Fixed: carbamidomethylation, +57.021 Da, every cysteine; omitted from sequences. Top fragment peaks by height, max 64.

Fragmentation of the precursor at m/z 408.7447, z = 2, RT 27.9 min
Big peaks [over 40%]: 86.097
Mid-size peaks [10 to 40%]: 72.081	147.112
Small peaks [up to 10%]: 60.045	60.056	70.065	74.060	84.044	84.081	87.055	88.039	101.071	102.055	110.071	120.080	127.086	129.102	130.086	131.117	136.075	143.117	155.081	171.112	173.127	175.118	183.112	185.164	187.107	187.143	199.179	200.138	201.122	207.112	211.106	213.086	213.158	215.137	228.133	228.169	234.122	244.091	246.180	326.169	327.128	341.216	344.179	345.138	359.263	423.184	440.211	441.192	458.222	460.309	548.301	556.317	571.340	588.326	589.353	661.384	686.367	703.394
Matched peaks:
Imm-V	72.08
Imm-T	74.06
Imm-E-H2O	84.04
Imm-K-NH3	84.08
Imm-L/I	86.10
Imm-N	87.06
Imm-E	102.06
y1-H2O	129.10
y1-NH3	130.09
y1	147.11
int(IV-CO)	185.16
int(TI-CO)	187.14
a2	200.14
b2-NH3	211.11
int(IV)	213.16
int(TI)	215.14
b2	228.13
y2-H2O	228.17
int(NE)	244.09
y2	246.18
int(ETI-H2O)	326.17
int(NET-H2O)	327.13
int(ETI)	344.18
int(NET)	345.14
y3	359.26
b4-H2O	440.21
b4-NH3	441.19
b4	458.22
y4	460.31
y5-H2O	571.34
y5	589.35
y6-NH3	686.37
y6	703.39
Top hit: LNETIVK
Estimated probability: 99%
Modified residues: none | Elemental formula: C36H65N9O12 | Error: -0.5 ppm | Intensity explained: 76% | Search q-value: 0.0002 | From protein: 26S proteasome non-ATPase regulatory subunit 14 (PSMD14, A0A671XQ07) | Measured neutral mass: 815.475 Da

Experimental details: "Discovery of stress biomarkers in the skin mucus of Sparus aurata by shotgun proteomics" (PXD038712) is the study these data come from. Sampled organism(s): Sparus aurata. The proteins had been digested by trypsin. Spectra from Q Exactive.